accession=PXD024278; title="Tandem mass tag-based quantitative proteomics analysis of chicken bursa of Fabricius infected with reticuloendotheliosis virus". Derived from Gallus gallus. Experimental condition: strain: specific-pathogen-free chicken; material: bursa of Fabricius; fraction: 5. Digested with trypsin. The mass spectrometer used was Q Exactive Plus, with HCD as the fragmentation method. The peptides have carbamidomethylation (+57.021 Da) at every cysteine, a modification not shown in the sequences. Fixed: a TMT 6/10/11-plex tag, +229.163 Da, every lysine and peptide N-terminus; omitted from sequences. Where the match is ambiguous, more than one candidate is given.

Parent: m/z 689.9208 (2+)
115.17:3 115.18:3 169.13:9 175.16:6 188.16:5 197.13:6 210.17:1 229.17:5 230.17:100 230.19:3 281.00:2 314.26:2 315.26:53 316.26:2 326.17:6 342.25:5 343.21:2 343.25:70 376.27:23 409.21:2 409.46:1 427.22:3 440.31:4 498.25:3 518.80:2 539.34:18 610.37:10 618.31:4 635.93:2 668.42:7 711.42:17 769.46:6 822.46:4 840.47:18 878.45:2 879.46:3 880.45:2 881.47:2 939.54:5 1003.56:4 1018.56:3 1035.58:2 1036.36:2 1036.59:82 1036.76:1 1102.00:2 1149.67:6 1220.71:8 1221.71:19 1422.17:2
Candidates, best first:
* LPVETAYK (near certain)
Mods: only the fixed ones; Theoretical neutral mass: 1377.8273 Da; Precursor error: -0.2 ppm; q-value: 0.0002; Organism: Gallus gallus; Observed mass: 1377.827 Da; Residues the ladder does not order: none
Peaks accounted for: 376.27: y1, 539.34: y2, 610.37: y3, 711.42: y4, 840.47: y5, 939.54: y6, 1036.59: y7, 518.80: y7^2, 343.25: b1, 440.31: b2, 668.42: b4, 769.46: b5, 1003.56: b7, 822.46: y5-H2O, 1018.56: y7-H2O, 315.26: a1, 169.13: int. PV-CO, 197.13: int. PV, 326.17: int. PVE, 427.22: int. PVET, 498.25: int. PVETA, 230.17: cleaved tag